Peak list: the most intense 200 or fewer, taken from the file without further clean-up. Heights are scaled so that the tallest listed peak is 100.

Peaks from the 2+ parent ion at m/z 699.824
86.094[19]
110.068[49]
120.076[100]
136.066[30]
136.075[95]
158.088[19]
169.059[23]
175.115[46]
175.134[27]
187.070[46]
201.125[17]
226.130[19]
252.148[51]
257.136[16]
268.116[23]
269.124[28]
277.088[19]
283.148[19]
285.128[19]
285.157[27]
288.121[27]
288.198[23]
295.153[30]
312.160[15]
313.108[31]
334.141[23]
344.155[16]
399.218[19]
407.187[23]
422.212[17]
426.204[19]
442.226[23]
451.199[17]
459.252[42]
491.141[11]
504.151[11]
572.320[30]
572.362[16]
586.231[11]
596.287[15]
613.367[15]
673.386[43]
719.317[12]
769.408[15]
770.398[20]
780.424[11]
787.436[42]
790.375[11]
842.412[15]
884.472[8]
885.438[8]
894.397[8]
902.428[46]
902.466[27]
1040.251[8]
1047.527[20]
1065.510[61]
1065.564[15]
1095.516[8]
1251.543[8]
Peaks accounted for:
y3 +FHR	459.252
y4 +I	572.320
y5 +T	673.386
y6 +N	787.436
y7 +D	902.466
y8 +Y	1065.510
b2 +EG	187.070
b3 +F	334.141
y2-NH3	295.153
y3-NH3	442.226
y6-H2O	769.408
y6-NH3	770.398
y7-NH3	885.438
y8-H2O	1047.527
b2-H2O	169.059
L/I immonium	86.094
H immonium	110.068
Y immonium	136.075
Proposed peptide: EGFYDNTIFHR (99%)
Calculated mass: 1397.6364 Da; Matched intensity: 41%; Bonds covered: 7 of 10; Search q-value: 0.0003; Neutral mass: 1397.633 Da; Order not fixed by the main ion series: E1-G2, F9-R11

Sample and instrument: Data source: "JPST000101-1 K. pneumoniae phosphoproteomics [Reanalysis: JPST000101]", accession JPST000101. Origin (species): Klebsiella pneumoniae. Phosphoproteomics of bacteria using a phosphopeptide enrichment protocol designed to identify over 1000 phosphopeptides from a single bacterial sample, used to define serine/threonine phosphorylation motifs. Sample conditions: extract: phosphopeptide enrichment. The proteins were cleaved with trypsin. Acquisition instrument: TripleTOF 5600.